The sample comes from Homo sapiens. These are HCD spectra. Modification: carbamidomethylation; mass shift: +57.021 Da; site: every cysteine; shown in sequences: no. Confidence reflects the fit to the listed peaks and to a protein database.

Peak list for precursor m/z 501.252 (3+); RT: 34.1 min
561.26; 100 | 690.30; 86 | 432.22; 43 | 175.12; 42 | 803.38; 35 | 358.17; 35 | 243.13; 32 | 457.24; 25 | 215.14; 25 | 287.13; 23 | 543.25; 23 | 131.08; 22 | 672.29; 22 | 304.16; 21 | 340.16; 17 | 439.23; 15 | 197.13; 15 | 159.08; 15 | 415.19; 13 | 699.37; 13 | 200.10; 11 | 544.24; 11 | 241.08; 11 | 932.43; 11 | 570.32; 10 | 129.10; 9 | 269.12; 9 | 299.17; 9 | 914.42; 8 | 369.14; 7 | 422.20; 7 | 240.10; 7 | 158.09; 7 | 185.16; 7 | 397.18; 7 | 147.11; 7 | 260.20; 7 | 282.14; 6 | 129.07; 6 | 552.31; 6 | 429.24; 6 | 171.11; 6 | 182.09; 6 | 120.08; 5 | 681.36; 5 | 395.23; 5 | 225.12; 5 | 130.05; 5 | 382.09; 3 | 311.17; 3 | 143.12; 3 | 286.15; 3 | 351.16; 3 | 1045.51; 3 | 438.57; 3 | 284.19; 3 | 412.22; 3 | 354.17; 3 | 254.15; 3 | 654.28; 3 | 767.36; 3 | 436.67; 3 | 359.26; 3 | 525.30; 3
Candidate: SAQAVLELEEQER
Confidence in the match: 99%
Modified residues: none
Monoisotopic mass: 1500.7420 Da
Bonds covered: 11 of 12
Protein match: RIB43A-like with coiled-coils protein 1 (RIBC1, Q8N443)
Protein positions: 317-329
Species: Homo sapiens
Measured neutral mass: 1500.734 Da
Annotated peaks:
y4	561.26
y5	690.30
y3	432.22
y1	175.12
y6	803.38
b4	358.17
int. LE	243.13
b5	457.24
int. LE-CO	215.14
b3	287.13
y4-H2O	543.25
a2	131.08
y5-H2O	672.29
y2	304.16
b4-H2O	340.16
b5-H2O	439.23
b2	159.08
y3-NH3	415.19
b7	699.37
int. AQ	200.10
y4-NH3	544.24
y7	932.43
b6	570.32
b3-H2O	269.12
int. QAV	299.17
y7-H2O	914.42
y1-NH3	158.09
b6-H2O	552.31
a5	429.24
int. AV	171.11
b7-H2O	681.36
int. LE-H2O	225.12
int. AV-CO	143.12
y2-H2O	286.15
y8	1045.51
int. AVL	284.19